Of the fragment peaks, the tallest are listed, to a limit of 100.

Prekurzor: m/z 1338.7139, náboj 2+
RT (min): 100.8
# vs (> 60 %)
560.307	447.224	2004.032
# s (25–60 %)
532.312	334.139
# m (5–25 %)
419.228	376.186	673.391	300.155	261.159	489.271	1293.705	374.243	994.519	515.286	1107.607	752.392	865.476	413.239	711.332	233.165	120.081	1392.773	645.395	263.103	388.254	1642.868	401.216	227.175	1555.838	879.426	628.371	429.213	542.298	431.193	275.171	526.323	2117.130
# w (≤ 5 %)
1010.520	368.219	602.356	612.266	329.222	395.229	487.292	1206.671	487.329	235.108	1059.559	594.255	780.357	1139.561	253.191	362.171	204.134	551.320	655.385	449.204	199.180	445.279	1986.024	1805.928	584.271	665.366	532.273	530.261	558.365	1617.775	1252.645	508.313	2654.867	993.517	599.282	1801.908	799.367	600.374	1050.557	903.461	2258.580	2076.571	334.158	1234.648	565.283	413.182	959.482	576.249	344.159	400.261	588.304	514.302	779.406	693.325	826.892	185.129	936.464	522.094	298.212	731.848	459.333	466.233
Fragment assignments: 204.134 (y2), 275.171 (y3), 388.254 (y4), 551.320 (y5), 665.366 (y6), 752.392 (y7), 865.476 (y8), 994.519 (y9), 1107.607 (y10), 1206.671 (y11), 1293.705 (y12), 1392.773 (y13), 1555.838 (y14), 1642.868 (y15), 1805.928 (y16), 2004.032 (y18), 2117.130 (y19), 185.129 (b2), 300.155 (b3), 447.224 (b4), 560.307 (b5), 673.391 (b6), 1986.024 (y18-H2O), 993.517 (y18-H2O++), 1050.557 (y19-NH3++), 429.213 (b4-H2O), 542.298 (b5-H2O), 655.385 (b6-H2O), 419.228 (a4), 532.312 (a5), 645.395 (a6), 199.180 (LI-CO internal), 227.175 (LI internal), 233.165 (FL-CO internal), 235.108 (DF-CO internal), 261.159 (FL internal), 263.103 (DF internal), 334.139 (ADF internal), 344.159 (PTY-H2O internal), 362.171 (PTY internal), 374.243 (FLI internal), 376.186 (DFL internal), 449.204 (PTYS internal), 489.271 (DFLI internal), 612.266 (PTYSY internal), 711.332 (PTYSYV internal), 120.081 (imm. F)
Interpretation: IADFLIPTYSYVSVIELSNYLAGK
ID confidence: secure
Modified residues: none
Elemental formula: C127H194N26O37
Precursor error: +1.3 ppm
Share of listed intensity explained: 79%
Bond coverage: 20 of 23
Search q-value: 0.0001
From protein: Coproheme decarboxylase (chdC, Q99W24)
Taxon: Staphylococcus aureus
Residues the ladder does not order: I1-A2, P7-T8, G23-K24

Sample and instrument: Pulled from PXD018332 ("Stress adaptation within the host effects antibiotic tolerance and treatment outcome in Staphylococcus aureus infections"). The biological material was derived from Staphylococcus aureus. Conditions of this sample: extract: insoluble protein fraction, trypsin digest. The enzyme used for digestion was trypsin. Acquired on Q Exactive.